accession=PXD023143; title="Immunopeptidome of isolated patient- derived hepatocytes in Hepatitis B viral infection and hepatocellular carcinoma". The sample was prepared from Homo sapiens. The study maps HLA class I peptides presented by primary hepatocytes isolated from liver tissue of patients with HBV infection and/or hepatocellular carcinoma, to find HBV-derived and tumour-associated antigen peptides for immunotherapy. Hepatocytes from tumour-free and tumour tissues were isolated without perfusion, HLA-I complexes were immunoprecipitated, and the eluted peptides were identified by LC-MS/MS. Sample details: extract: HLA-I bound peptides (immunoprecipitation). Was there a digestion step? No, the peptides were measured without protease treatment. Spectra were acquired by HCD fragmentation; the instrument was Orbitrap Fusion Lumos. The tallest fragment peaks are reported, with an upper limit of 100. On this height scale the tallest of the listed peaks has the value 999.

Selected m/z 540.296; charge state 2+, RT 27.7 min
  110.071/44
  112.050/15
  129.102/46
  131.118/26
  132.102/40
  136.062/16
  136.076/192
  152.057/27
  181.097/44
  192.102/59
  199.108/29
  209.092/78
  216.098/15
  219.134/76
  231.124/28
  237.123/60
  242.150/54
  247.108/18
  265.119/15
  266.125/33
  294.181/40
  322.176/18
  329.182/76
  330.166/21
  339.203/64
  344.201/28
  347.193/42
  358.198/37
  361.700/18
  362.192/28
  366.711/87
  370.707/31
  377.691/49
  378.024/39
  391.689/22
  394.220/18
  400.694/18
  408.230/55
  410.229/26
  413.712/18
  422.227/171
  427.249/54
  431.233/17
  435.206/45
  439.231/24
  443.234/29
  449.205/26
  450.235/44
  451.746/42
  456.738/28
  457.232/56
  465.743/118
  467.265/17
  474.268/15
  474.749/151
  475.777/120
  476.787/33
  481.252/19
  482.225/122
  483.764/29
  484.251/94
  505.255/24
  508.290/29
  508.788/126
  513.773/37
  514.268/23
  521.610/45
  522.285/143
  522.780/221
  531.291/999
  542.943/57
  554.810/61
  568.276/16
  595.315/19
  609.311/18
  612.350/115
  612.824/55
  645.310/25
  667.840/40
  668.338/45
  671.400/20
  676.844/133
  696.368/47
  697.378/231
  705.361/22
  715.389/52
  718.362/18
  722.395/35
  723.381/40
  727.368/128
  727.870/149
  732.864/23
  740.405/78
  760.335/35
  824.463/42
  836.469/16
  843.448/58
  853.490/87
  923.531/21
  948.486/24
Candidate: EPLQKHQSL
Posterior probability: 99%
Alternative assignments: none in contention
Modifications: none
Theoretical neutral mass: 1078.5771 Da
Share of listed intensity explained: 49%
Cleavages seen: 8 of 8
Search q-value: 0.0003
From protein: Tyrosine-protein phosphatase non-receptor type 22 (PTPN22, Q9Y2R2)
Species: Homo sapiens
Peak labels: 110.07 -> Imm-H, 132.10 -> y1, 199.11 -> a2, 209.09 -> b2-H2O, 216.10 -> internal-QS, 219.13 -> y2, 242.15 -> internal-LQ, 266.13 -> internal-HQ, 322.18 -> b3-H2O, 329.18 -> y3-H2O, 330.17 -> y3-NH3, 339.20 -> internal-PLQ, 347.19 -> y3, 358.20 -> b6-H2O++, 361.70 -> y6-H2O++, 362.19 -> y6-NH3++, 370.71 -> y6++, 394.22 -> internal-QKH, 422.23 -> b7-H2O++, 427.25 -> y7++, 431.23 -> b7++, 450.24 -> b4-H2O, 465.74 -> b8-H2O++, 467.27 -> y8-NH3++, 474.75 -> b8++, 475.78 -> y8++, 481.25 -> internal-KHQS, 484.25 -> y4, 531.29 -> parent-H2O++, 595.32 -> y5-NH3, 612.35 -> y5, 715.39 -> b6-H2O, 722.40 -> y6-H2O, 723.38 -> y6-NH3, 740.41 -> y6, 836.47 -> y7-NH3, 843.45 -> b7-H2O, 853.49 -> y7, 948.49 -> b8